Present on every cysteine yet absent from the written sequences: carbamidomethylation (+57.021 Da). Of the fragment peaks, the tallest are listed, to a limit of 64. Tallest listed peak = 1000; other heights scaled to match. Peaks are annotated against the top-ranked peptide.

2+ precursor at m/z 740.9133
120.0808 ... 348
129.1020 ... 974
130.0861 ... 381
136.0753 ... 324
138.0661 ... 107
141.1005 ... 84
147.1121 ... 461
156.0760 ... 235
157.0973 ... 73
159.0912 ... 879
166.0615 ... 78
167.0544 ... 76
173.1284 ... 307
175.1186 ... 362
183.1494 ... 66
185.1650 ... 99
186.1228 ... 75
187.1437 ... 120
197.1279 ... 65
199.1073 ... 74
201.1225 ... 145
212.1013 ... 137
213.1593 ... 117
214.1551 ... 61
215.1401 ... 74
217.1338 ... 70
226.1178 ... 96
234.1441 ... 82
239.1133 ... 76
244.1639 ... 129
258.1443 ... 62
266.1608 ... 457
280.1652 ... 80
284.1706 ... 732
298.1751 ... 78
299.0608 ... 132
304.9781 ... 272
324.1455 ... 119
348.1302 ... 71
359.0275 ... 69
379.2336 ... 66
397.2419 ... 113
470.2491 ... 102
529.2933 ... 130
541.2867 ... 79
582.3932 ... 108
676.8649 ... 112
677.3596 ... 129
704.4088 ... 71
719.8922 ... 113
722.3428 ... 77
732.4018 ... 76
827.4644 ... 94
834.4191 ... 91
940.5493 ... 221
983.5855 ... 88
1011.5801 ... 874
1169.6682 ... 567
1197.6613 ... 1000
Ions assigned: 129.10 -> y1-H2O, 130.09 -> y1-NH3, 147.11 -> y1, 159.09 -> immonium W, 173.13 -> a2, 185.17 -> int VL-CO, 201.12 -> b2, 213.16 -> int VL, 266.16 -> y2-H2O, 284.17 -> y2, 324.15 -> int WH, 470.25 -> y3, 541.29 -> y4, 732.40 -> p-NH3^2, 827.46 -> b7, 940.55 -> b8, 983.59 -> a9, 1011.58 -> b9, 1169.67 -> a10, 1197.66 -> b10
Peptide: TVLRDEIIAWHK (confidence 0.99)
Formula: C68H109N19O18
Monoisotopic mass: 1479.8198 Da
Error: -5.2 ppm
Intensity explained: 63%
Source protein: Transformation/transcription domain-associated protein (Trrap, Q80YV3)
Stretches of unproven order: T1-V2, L3-I7

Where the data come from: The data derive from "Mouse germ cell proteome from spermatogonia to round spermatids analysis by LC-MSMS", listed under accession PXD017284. Species: Mus musculus. Sample conditions: material: male germ cells; fraction: fraction 4. The digesting enzyme was trypsin. Acquisition details: instrument Q Exactive HF, fragmentation HCD.